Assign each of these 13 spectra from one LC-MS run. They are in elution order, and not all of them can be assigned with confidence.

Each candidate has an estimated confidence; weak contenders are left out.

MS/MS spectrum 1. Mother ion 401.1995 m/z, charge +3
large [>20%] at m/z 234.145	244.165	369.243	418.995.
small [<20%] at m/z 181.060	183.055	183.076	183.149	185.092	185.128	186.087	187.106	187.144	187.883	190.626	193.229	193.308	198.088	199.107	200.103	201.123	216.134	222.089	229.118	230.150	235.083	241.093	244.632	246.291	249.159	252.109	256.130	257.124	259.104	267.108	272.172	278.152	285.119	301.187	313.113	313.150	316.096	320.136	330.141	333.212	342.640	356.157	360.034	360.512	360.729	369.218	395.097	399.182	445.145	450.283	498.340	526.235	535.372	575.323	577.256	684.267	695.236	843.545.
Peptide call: unassigned

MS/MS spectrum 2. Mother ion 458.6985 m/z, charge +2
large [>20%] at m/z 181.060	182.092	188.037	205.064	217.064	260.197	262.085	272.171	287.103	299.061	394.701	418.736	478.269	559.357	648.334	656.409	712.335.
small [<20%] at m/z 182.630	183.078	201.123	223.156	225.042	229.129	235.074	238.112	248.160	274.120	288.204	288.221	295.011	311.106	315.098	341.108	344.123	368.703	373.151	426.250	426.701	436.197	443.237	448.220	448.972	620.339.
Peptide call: none found

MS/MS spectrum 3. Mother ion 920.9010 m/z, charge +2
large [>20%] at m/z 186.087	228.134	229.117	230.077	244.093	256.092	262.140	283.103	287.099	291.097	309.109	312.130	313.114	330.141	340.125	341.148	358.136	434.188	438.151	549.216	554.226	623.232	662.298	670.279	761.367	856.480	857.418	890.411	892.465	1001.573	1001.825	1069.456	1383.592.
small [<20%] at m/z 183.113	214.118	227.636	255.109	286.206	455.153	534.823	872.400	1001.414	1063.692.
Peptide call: no peptide assigned

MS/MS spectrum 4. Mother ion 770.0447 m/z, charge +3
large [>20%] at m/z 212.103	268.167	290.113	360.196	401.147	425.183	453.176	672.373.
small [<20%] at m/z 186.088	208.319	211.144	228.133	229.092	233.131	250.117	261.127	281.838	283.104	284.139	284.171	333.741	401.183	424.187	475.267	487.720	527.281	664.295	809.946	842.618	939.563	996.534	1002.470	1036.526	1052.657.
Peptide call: unassigned

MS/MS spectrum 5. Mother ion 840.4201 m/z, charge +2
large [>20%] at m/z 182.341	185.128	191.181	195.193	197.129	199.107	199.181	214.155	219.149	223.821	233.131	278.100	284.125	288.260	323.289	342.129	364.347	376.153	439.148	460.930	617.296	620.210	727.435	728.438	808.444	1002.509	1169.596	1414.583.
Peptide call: unknown

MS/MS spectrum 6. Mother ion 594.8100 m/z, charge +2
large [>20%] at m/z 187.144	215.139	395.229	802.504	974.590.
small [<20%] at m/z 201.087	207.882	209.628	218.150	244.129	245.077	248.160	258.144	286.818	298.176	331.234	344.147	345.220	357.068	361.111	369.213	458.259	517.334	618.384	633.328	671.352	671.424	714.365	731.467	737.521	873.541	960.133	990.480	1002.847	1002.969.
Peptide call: no confident match

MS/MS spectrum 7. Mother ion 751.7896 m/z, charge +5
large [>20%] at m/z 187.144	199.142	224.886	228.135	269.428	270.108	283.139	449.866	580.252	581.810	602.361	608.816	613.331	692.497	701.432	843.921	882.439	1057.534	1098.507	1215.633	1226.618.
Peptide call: no peptide assigned

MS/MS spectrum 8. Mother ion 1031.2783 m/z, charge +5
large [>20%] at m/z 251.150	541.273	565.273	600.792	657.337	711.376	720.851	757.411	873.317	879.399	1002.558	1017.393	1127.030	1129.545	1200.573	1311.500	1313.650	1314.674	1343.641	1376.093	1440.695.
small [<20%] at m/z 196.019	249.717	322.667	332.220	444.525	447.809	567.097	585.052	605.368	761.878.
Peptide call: unassigned

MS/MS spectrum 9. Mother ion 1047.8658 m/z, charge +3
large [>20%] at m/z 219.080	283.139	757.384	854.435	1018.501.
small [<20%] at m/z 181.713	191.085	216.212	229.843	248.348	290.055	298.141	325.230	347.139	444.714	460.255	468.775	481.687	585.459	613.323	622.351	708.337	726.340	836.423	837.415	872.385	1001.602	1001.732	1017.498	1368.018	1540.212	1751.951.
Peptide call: no reliable match
A peptide near this m/z would explain some peaks: M[Oxidation]AQFDYLINRPLTVQAFVYPPEAGQQK (3+), giving b2 219.080, b3 347.139, y4 460.255, y7 757.384, y8 854.435, y9 1017.498

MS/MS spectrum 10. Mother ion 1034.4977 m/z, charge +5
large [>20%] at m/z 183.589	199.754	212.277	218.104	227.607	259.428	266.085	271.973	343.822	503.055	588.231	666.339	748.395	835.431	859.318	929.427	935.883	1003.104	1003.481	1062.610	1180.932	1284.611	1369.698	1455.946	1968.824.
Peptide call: none found

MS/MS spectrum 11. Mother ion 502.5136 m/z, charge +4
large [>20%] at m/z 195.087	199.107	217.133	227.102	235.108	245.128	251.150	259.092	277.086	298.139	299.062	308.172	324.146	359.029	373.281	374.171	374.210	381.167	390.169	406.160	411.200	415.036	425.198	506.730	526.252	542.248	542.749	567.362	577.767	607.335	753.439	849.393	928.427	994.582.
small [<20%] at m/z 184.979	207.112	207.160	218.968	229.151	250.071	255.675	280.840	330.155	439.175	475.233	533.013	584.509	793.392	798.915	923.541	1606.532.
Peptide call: no confident match

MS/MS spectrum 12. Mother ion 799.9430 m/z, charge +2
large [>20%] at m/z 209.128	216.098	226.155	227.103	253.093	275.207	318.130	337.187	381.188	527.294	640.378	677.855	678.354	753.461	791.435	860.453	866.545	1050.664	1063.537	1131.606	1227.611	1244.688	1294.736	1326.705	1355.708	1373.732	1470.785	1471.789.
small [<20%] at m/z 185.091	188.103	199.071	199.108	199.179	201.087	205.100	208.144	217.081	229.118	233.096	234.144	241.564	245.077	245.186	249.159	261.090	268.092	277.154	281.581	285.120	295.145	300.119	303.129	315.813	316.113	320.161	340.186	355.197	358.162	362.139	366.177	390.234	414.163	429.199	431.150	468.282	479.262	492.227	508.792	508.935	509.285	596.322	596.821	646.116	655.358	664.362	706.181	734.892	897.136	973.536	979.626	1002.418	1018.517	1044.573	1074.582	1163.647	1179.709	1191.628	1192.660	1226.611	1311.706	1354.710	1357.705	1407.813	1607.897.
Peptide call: no peptide assigned

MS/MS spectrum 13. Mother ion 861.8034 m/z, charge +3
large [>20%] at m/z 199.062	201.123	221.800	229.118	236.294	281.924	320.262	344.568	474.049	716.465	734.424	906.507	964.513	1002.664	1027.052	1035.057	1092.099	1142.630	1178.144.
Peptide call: no confident match

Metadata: In terms of species, the sample is from Chlorobaculum tepidum TLS. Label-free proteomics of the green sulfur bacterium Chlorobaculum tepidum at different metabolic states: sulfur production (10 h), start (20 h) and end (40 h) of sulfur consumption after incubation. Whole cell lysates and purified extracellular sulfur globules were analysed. Sample details: material: whole cell lysate; time: 40 hours post incubation. Enzyme: trypsin. The method of fragmentation was HCD.